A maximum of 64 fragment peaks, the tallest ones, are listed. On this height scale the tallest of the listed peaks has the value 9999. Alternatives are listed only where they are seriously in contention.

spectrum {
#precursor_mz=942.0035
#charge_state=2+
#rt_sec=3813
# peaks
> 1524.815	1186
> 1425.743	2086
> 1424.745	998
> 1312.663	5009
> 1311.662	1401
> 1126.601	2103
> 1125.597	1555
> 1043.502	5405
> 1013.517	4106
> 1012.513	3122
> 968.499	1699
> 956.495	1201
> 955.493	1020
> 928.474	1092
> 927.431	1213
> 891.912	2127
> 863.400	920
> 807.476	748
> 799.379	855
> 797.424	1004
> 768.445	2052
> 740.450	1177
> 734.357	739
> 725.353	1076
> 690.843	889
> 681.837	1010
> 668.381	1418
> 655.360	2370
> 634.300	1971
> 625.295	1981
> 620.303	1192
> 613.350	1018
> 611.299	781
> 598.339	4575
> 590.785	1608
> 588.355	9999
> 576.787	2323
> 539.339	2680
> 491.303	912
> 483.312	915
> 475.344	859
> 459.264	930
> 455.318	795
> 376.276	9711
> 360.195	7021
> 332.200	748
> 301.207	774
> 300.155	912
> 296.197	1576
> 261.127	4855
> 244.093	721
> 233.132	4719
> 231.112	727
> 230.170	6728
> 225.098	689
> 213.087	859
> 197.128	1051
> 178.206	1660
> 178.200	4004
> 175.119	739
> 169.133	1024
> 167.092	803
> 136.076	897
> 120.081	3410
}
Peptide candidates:
1. M[+15.9949]IVVLGEIGGTEEYK[+229.1629]: 99%
PTMs: oxidation on M1 and a TMT 6/10/11-plex tag on K15
Monoisotopic mass: 1881.9961 Da
Precursor mass error: -1.9 ppm
Share of listed intensity explained: 41%
Backbone bonds with an ion: 11 of 14
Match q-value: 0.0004
Identified fragments:
136.076	immonium Y
197.128	b2-CH4SO
230.170	cleaved tag
233.132	a2
261.127	b2
296.197	b3-CH4SO
300.155	internal LGE
332.200	a3
360.195	b3
376.276	y1
459.264	b4
539.339	y2
668.381	y3
797.424	y4
955.493	y6
956.495	y6 M+1
1012.513	y7
1125.597	y8
1126.601	y8 M+1
1311.662	y10
1424.745	y11

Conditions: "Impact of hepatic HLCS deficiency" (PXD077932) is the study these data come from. Sampled organism(s): Mus musculus. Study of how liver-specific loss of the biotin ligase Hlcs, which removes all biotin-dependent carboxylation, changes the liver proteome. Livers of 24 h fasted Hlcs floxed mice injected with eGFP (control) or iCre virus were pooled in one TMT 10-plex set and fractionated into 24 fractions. Protein digestion was performed with trypsin. Tandem mass spectra were obtained on Orbitrap Fusion Lumos by means of HCD fragmentation.